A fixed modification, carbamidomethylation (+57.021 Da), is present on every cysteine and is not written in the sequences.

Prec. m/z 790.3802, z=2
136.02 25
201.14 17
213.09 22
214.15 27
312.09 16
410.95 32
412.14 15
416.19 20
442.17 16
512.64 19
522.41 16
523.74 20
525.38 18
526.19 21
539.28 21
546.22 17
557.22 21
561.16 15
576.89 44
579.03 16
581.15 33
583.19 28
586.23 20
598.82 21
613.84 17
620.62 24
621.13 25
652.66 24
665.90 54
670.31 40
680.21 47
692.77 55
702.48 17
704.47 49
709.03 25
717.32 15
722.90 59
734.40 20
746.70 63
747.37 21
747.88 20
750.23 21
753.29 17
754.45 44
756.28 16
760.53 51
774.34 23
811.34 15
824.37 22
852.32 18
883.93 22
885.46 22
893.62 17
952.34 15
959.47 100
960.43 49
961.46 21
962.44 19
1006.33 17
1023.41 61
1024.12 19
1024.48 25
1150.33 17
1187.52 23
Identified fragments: 583.19 = y(4); 1023.41 = y(8); 557.22 = b(5); 213.09 = b(2)-H2O; 312.09 = b(3)-H2O; 539.28 = b(5)-H2O; 416.19 = a(4)
Best hit: ETVNLPQTNFNM[+15.9949]R 0.90
Mods: oxidation on M12; Calculated monoisotopic mass: 1578.7460 Da; Mass error: -0.1 ppm; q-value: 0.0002; From protein: Isoleucine--tRNA ligase (ileS, Q10YK7)

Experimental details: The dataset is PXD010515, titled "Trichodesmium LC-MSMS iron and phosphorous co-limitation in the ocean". The origin of the sample is Trichodesmium erythraeum IMS101. Proteins were digested with trypsin. Measurements were performed with Orbitrap Fusion as the instrument. Expect fragment mass errors of up to 0.5 m/z.